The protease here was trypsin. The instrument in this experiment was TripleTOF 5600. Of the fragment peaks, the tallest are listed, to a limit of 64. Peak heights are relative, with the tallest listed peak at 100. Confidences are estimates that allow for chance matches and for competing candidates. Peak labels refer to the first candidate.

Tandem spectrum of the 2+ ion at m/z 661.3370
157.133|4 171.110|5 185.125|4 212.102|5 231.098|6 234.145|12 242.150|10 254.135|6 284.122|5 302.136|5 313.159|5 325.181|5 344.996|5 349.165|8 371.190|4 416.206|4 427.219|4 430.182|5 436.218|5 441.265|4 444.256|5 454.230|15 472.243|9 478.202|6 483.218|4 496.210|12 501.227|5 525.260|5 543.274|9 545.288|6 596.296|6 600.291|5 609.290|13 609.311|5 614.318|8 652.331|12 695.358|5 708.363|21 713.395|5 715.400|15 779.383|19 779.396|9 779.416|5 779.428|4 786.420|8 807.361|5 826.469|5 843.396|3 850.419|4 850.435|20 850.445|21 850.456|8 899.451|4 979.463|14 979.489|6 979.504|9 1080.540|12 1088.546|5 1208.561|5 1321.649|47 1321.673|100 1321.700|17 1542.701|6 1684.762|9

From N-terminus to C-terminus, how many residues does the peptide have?
13 amino acid residues.

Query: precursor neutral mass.
1320.659 Da; that is (m/z − 1.00728) times 2.

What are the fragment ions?
171.110	b2
234.145	y2
242.150	b3
284.122	ATE-H2O internal
302.136	ATE internal
325.181	b4-H2O
349.165	y3
454.230	b5-H2O
472.243	b5
478.202	y4-H2O
496.210	y4
525.260	b6-H2O
543.274	b6
596.296	b7-H2O
609.290	y5
614.318	b7
652.331	precursor-H2O 2+
708.363	y6
713.395	b8
715.400	y7-CH4SO
779.396	y7
826.469	b9
850.435	y8
979.489	y9
1080.540	y10
1088.546	b11
1208.561	y12
1321.673	precursor

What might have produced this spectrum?
LGATEAAVLM(ox)DSK, probability 0.99

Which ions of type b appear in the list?
b2, b3, b5, b6, b7, b8, b9 and b11.